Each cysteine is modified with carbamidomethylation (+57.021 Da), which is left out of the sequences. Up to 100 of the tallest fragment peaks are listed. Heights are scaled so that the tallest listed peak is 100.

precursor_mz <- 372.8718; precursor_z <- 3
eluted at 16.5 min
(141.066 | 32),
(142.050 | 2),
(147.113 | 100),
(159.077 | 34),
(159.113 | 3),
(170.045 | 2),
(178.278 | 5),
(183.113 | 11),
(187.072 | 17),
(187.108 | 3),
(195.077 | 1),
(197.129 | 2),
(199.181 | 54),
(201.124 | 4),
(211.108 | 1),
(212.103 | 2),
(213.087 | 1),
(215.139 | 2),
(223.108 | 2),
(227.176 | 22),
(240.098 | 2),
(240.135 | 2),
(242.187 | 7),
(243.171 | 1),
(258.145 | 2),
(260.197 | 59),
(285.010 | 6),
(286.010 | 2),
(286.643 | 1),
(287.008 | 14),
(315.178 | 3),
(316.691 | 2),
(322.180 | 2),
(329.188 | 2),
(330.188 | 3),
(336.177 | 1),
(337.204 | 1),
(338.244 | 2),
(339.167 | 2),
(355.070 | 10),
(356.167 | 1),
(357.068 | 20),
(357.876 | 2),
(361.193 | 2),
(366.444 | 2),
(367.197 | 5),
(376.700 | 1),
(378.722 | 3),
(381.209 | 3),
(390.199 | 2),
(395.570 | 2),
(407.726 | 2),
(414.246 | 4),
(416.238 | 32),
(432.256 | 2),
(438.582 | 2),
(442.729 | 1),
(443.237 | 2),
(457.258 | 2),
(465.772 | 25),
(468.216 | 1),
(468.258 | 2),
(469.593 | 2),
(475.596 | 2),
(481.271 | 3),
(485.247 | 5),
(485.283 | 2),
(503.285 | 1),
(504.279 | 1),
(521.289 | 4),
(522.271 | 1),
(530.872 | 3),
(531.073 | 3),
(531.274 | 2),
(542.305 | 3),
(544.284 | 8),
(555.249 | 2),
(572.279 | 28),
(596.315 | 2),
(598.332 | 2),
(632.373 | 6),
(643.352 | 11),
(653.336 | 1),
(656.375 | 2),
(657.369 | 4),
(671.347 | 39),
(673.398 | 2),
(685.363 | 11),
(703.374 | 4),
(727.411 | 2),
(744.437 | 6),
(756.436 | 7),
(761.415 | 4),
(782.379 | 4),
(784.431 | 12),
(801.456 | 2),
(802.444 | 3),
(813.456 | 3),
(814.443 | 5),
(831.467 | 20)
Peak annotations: 147.113 (y1+) | 260.197 (y2+) | 673.398 (y5+) | 337.204 (y5++) | 744.437 (y6+) | 831.467 (y7+) | 416.238 (y7++) | 465.772 (y8++) | 187.072 (b2+) | 242.187 (y2-H2O+) | 243.171 (y2-NH3+) | 656.375 (y5-NH3+) | 727.411 (y6-NH3+) | 813.456 (y7-H2O+) | 814.443 (y7-NH3+) | 407.726 (y7-NH3++) | 457.258 (y8-NH3++) | 521.289 (y9-H2O++) | 159.077 (a2+) | 258.145 (a3+) | 367.197 (p-NH3+++) | 159.113 (VS-CO internal) | 187.108 (VS internal) | 315.178 (SAR internal) | 414.246 (VSAR internal) | 443.237 (SARQ internal) | 485.247 (ARQE internal)
Possible peptides:
1. GEVSARQELK (firm, 99%)
Mods: none | Formula: C46H81N15O17 | Mass error: +0.1 ppm | Intensity explained: 46% | Bonds covered: 6 of 9 | Order not fixed by the main ion series: G1-E2, R6-E8

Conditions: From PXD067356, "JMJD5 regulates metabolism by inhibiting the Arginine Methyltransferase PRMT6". The study covers Homo sapiens and Mus musculus. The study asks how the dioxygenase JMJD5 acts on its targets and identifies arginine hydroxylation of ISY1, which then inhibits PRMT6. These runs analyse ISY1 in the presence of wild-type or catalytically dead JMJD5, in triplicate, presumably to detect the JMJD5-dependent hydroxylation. Recorded for this sample: genotype: JMJD5 catalytically dead mutant. Digested with trypsin. The instrument in this experiment was Orbitrap Fusion Lumos; ions were fragmented by HCD.